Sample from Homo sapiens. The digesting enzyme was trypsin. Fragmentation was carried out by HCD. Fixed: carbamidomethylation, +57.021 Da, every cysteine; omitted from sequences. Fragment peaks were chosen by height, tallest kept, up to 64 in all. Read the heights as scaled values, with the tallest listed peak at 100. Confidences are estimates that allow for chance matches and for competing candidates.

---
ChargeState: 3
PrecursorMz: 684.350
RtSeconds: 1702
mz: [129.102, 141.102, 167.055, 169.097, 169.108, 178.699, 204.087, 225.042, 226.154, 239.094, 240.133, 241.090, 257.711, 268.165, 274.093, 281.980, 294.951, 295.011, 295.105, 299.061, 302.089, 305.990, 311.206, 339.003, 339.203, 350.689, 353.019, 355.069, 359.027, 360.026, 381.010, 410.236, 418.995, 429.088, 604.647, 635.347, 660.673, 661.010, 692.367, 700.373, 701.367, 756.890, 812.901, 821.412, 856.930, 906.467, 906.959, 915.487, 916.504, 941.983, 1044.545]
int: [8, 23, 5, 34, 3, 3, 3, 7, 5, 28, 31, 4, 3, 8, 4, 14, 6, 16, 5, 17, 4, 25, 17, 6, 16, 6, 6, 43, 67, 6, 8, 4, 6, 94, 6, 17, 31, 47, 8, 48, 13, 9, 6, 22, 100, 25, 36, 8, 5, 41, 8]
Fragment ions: y7 700.373, y7++ 350.689, y10 1044.545, y12++ 635.347, y13++ 692.367, y14++ 756.890, y15++ 821.412, y16++ 856.930, y17++ 906.467, y17+++ 604.647, y18++ 941.983, y19+++ 660.673, b2 169.097, b3 240.133, b4 339.203, b5 410.236, y15-NH3++ 812.901, a2 141.102, a4 311.206, int(PK) 226.154, int(PAV) 268.165, y19+++ 13C 661.010
Possible identities:
  APAVAEENPKESKPQAGTAR	0.90
Modifications: none
Intensity explained: 53%
Backbone bonds with an ion: 10 of 19
Protein match: Insulin-like growth factor-binding protein 6 (IGFBP6, P24592)
Protein positions: 109-128